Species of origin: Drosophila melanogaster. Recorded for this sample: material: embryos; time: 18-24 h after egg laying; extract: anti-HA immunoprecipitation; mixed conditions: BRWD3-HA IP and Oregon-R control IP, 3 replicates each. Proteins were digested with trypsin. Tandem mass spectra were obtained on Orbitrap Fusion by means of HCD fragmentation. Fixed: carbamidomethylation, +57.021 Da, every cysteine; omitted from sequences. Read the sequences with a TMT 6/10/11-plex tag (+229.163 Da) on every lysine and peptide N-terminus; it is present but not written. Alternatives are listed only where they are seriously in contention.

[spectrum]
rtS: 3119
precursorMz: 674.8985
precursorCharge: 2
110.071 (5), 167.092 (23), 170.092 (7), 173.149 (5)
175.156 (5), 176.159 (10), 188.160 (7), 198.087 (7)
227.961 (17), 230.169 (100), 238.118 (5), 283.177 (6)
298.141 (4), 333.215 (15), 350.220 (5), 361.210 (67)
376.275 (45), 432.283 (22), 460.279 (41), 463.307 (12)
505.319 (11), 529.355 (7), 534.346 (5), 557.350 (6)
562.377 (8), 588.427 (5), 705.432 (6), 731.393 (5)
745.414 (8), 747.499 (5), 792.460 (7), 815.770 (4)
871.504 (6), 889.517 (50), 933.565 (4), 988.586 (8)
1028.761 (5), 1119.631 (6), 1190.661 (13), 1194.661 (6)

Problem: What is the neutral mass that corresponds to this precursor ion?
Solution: Evaluating 2 × (m/z − 1.00728) gives 1347.782 Da.

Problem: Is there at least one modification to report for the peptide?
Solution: No, none.

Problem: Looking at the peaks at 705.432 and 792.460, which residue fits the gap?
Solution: The gap comes to 87.028. The residue that fits is serine (S), residue mass 87.032.

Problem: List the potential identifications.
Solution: MVPSTVEK
Assignment confidence: 99%

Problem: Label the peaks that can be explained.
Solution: whole tag (230.169) | a1 (333.215) | b1 (361.210) | y1 (376.275) | a2 (432.283) | b2 (460.279) | y2 (505.319) | y4 (705.432) | b5 (745.414) | y5 (792.460) | y6-H2O (871.504) | y6 (889.517) | y7 (988.586)

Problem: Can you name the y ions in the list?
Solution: y1, y2, y4, y5, y6 and y7.

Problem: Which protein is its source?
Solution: Proteasome subunit alpha type-5 (Prosalpha5, Q95083), residues 59 to 66.